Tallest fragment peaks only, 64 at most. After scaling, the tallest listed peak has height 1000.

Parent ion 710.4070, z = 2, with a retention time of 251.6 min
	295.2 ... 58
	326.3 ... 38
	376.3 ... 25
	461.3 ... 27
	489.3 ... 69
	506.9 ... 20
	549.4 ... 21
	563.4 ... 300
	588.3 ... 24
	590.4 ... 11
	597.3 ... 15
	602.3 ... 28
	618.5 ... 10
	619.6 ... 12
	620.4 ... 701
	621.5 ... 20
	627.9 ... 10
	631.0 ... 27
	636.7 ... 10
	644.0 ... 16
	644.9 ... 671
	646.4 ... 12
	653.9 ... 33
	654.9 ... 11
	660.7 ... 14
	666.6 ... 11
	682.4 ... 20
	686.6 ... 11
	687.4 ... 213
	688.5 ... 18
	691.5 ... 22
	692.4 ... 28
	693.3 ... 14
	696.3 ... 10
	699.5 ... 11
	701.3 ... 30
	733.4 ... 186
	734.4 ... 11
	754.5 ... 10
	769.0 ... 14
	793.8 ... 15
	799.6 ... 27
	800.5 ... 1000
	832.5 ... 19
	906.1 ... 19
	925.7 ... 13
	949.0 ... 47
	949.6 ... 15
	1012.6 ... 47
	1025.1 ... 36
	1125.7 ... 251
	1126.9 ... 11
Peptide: (+229.16)-NIMVIPDLYL
Confidence: 99%
Formula: C64[13C]4H111N12[15N]O17S
Monoisotopic mass: 1418.8046 Da
Share of listed intensity explained: 60%
Cleavages seen: 5 of 9
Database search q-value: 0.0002
Protein match: Glutamate dehydrogenase 1, mitochondrial (Glud1, P10860)
Location: 421-430
Organism: Rattus norvegicus
Specificity: one end was not made by the enzyme
Annotation: 295.2 (y2 +YL), 620.4 (y5 +PDL), 733.4 (y6 +I), 588.3 (b3 +(+229.16)-NIM), 687.4 (b4 +V), 800.5 (b5 +I), 1012.6 (b7 +PD), 1125.7 (b8 +L), 602.3 (y5-H2O), 621.5 (y5+i), 688.5 (b4+i), 734.4 (y6+i)

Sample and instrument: The sample was prepared from Rattus norvegicus. Recorded for this sample: strain: Han Wistar (RjHan:WI); time: 12 weeks on diet; diet: CDAA and CSAA animals mixed in one TMT plex. Proteolytic enzyme: trypsin. MS/MS on Orbitrap Fusion Lumos, fragmentation by CID. Fragments were measured at unit resolution, so match them within 0.5 m/z.